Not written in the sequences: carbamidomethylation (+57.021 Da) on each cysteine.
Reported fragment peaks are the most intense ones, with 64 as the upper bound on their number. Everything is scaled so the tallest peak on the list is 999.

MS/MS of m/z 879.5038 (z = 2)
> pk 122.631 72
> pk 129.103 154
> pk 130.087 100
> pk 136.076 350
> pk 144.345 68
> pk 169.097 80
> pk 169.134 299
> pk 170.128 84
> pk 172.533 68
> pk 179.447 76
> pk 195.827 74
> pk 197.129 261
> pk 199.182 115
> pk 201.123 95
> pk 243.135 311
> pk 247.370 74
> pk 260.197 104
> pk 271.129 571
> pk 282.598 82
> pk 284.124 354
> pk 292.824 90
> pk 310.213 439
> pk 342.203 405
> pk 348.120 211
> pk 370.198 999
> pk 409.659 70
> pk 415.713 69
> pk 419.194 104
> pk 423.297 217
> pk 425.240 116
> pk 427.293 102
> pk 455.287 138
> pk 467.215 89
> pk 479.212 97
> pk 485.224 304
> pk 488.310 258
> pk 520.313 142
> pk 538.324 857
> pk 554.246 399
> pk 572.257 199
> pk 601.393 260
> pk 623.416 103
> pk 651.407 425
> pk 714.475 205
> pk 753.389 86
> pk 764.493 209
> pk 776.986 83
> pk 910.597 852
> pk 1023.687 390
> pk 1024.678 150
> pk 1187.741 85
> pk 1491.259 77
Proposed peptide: (+27.99)-EIVDSYLPVILDIIK 90%
Molecular formula: C83H136N16O25; Calculated monoisotopic mass: 1756.9863 Da; Intensity explained: 75%; Bond coverage: 10 of 14; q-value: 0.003; Species: Homo sapiens
Assigned peaks:
> pk 122.631 72 (?)
> pk 129.103 154 (y1-H2O)
> pk 130.087 100 (y1-NH3)
> pk 136.076 350 (immonium Y)
> pk 144.345 68 (?)
> pk 169.097 80 (?)
> pk 169.134 299 (internal PV-CO)
> pk 170.128 84 (?)
> pk 172.533 68 (?)
> pk 179.447 76 (?)
> pk 195.827 74 (?)
> pk 197.129 261 (internal PV)
> pk 199.182 115 (?)
> pk 201.123 95 (?)
> pk 243.135 311 (a2)
> pk 247.370 74 (?)
> pk 260.197 104 (y2)
> pk 271.129 571 (b2)
> pk 282.598 82 (?)
> pk 284.124 354 (?)
> pk 292.824 90 (?)
> pk 310.213 439 (internal LPV)
> pk 342.203 405 (a3)
> pk 348.120 211 (?)
> pk 370.198 999 (b3)
> pk 409.659 70 (?)
> pk 415.713 69 (?)
> pk 419.194 104 (?)
> pk 423.297 217 (internal LPVI)
> pk 425.240 116 (?)
> pk 427.293 102 (?)
> pk 455.287 138 (internal ILDI)
> pk 467.215 89 (b4-H2O)
> pk 479.212 97 (internal DSYL)
> pk 485.224 304 (b4)
> pk 488.310 258 (y4)
> pk 520.313 142 (?)
> pk 538.324 857 (internal PVILD)
> pk 554.246 399 (b5-H2O)
> pk 572.257 199 (b5)
> pk 601.393 260 (y5)
> pk 623.416 103 (?)
> pk 651.407 425 (internal PVILDI)
> pk 714.475 205 (y6)
> pk 753.389 86 (?)
> pk 764.493 209 (?)
> pk 776.986 83 (?)
> pk 910.597 852 (y8)
> pk 1023.687 390 (y9)
> pk 1024.678 150 (?)
> pk 1187.741 85 (?)
> pk 1491.259 77 (?)

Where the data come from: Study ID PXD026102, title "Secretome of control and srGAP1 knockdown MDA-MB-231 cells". Sample: Homo sapiens. The sample: strain: MDA-MB-231; material: conditioned medium (secretome); health: breast cancer; time: 48 h conditioning. The digest was prepared with trypsin. Instrument = Q Exactive HF.